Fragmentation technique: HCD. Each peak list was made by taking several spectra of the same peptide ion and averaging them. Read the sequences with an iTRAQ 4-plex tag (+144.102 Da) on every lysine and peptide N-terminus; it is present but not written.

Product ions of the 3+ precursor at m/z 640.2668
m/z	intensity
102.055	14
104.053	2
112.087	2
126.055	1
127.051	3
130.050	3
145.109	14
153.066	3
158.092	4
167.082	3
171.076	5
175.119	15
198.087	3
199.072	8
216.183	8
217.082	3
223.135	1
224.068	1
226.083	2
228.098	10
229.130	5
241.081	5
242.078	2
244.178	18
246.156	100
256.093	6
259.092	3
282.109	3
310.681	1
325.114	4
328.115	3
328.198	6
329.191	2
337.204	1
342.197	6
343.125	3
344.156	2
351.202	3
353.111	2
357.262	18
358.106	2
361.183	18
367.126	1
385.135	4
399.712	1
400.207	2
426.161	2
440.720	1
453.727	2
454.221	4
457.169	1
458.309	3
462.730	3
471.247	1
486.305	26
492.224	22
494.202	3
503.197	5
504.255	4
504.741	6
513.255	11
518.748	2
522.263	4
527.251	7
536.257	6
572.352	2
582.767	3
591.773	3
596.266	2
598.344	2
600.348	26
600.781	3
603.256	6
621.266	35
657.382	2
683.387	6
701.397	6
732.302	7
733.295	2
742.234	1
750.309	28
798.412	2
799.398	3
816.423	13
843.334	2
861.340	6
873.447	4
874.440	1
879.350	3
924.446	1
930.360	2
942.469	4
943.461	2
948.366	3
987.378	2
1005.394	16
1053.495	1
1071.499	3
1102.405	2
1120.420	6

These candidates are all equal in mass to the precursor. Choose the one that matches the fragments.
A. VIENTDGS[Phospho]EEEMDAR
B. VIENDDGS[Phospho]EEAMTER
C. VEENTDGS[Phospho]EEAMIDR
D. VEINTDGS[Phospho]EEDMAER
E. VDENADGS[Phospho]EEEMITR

Answer: A (VIENTDGS[Phospho]EEEMDAR). b and y ions with a match: 14 for A, 6 for B, 2 for C, 10 for D and 3 for E.

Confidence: 99%
Peak identities: 102.055 imm E, 104.053 imm M, 112.087 imm R-NH3, 145.109 whole tag, 158.092 y1-NH3+, 175.119 y1+, 199.072 internal-TD-H2O, 216.183 a1+, 217.082 internal-TD, 229.130 y2-NH3+, 241.081 internal-EE-H2O, 244.178 b1+, 246.156 y2+, 259.092 internal-EE, 344.156 y3-NH3+, 357.262 b2+, 361.183 y3+, 458.309 a3+, 486.305 b3+, 492.224 y4+, 503.197 y9-H3PO4++, 572.352 a4+, 600.348 b4+, 603.256 y5-H2O+, 621.266 y5+, 683.387 b5-H2O+, 701.397 b5+, 732.302 y6-H2O+, 733.295 y6-H2O+ iso1, 750.309 y6+, 798.412 b6-H2O+, 799.398 b6-NH3+, 816.423 b6+, 861.340 y7-H2O+, 873.447 b7+, 874.440 b7+ iso1, 879.350 y7+, 942.469 b8-H3PO4+, 943.461 b8-H3PO4+ iso1, 948.366 y8-H3PO4+, 1005.394 y9-H3PO4+, 1071.499 b9-H3PO4+, 1120.420 y10-H3PO4+